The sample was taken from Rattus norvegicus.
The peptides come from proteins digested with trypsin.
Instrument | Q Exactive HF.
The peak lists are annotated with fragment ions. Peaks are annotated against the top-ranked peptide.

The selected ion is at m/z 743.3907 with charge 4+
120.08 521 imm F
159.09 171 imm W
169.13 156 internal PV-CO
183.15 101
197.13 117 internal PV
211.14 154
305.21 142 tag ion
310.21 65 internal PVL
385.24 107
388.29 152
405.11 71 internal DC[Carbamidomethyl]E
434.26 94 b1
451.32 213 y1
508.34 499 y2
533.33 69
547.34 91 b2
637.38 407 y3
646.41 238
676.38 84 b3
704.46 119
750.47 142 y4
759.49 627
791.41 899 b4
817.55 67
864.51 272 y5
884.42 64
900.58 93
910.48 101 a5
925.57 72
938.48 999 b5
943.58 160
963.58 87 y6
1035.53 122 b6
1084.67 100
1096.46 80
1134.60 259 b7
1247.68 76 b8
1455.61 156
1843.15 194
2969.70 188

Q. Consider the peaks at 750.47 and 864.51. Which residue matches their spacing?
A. With a residue mass of 114.04, asparagine (N) matches the gap of 114.04.

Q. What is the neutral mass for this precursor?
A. 2969.534 Da, i.e. (m/z − 1.00728) × 4.

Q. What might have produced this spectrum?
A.
- [TMTpro]-ELEDFPVLGIDC[Carbamidomethyl]EWVNLEGK[TMTpro] - 99%

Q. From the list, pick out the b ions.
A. b1, b2, b3, b4, b5, b6, b7 and b8.

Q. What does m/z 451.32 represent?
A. m/z 451.32 is identified as y1, representing the last residue (K), charge 1+.

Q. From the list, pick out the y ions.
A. y1, y2, y3, y4, y5 and y6.

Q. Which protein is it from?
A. Exonuclease 3'-5' domain-containing protein 2 (Exd2, B2GUW4), residues 125 to 144.